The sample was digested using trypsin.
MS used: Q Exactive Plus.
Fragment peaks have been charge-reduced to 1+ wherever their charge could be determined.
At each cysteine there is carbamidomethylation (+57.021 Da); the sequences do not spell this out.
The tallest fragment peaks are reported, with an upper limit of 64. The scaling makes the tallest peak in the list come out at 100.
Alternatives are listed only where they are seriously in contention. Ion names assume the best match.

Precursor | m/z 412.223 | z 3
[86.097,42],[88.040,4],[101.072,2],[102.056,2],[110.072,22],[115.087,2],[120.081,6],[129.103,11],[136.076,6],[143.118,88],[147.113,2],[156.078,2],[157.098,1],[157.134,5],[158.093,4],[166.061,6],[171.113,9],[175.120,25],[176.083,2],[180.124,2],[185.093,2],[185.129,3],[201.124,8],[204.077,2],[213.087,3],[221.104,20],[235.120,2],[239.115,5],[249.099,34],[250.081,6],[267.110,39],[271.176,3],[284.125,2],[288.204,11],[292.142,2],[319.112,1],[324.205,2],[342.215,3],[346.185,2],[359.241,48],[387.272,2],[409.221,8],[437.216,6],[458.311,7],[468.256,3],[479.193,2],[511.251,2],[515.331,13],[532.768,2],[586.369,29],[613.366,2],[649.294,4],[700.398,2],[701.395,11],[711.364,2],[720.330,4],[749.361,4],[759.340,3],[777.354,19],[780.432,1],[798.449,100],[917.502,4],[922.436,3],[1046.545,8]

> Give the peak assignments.
L/I immonium at 86.097; D immonium at 88.040; E immonium at 102.056; H immonium at 110.072; internal-GV-CO at 129.103; a2 at 143.118; internal-GV at 157.098; internal-AL-CO at 157.134; y1-NH3 at 158.093; b2 at 171.113; y1 at 175.120; y3++ at 180.124; internal-PD-CO at 185.093; internal-AL at 185.129; internal-PD at 213.087; internal-HP at 235.120; internal-EH-CO at 239.115; internal-EH-H2O at 249.099; internal-EH at 267.110; y2-NH3 at 271.176; internal-PDA at 284.125; y2 at 288.204; y3-NH3 at 342.215; y3 at 359.241; a4 at 409.221; b4 at 437.216; y4 at 458.311; y9++ at 468.256; internal-EHPD at 479.193; internal-PDAGVA at 511.251; y5 at 515.331; y6 at 586.369; b6 at 649.294; y7 at 701.395; b7 at 720.330; a8 at 749.361; b8-H2O at 759.340; b8 at 777.354; y8-H2O at 780.432; y8 at 798.449; y9-H2O at 917.502; y10-H2O at 1046.545

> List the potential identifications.
#1 GIEHPDAGVALR (confidence 99%)

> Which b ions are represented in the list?
b2, b4, b6, b7 and b8.